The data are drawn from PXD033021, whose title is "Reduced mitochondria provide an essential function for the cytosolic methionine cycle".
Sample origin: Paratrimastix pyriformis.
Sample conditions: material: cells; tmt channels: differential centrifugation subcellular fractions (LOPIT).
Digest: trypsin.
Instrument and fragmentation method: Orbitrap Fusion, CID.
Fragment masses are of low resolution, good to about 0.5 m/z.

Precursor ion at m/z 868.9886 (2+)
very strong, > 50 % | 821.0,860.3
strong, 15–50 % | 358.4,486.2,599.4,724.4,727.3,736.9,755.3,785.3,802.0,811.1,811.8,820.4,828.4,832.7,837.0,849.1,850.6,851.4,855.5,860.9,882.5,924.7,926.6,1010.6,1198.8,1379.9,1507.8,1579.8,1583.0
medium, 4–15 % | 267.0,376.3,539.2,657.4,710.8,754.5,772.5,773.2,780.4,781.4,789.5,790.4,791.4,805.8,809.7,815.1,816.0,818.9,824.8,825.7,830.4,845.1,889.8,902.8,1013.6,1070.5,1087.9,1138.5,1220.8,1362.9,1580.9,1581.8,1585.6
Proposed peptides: {"[TMT6plex]-QQLQQASGQYK[TMT6plex]": "99%"}
Modified residues: a TMT 6/10/11-plex tag on the N-terminus and a TMT 6/10/11-plex tag on K11
Elemental formula: C70[13C]8H127N19[15N]2O23
Calculated mass: 1735.9623 Da
Backbone bonds with an ion: 10 of 10
Taxon: Paratrimastix pyriformis
Observed mass: 1735.963 Da
Residues whose order the peaks leave open: none
Labelled peaks:
- 860.3: prec-H2O^2
- 811.1: y5
- 724.4: y4
- 486.2: b2
- 1010.6: y7
- 926.6: b6
- 727.3: b4
- 855.5: b5
- 599.4: b3
- 358.4: b1 or y1-H2O
- 1198.8: b9
- 1379.9: y10
- 882.5: y6
- 1013.6: b7
- 1138.5: y8
- 539.2: y2
- 376.3: y1
- 1070.5: b8